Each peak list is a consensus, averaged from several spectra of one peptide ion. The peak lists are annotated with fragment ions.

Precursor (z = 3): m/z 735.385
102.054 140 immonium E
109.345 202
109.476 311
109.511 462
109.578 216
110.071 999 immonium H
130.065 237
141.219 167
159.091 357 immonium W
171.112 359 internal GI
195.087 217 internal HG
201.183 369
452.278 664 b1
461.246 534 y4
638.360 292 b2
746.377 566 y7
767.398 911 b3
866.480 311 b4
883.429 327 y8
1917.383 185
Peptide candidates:
#1 [iTRAQ8plex]-FWEVVNLEHGIDQTGR [fairly high]
Mods: an iTRAQ 8-plex tag on the N-terminus
Protein's organism: Arabidopsis thaliana
Residues the ladder does not order: V5-E8, G10-D12, Q13-R16

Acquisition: The sample was prepared from Arabidopsis thaliana. Fragmented by HCD.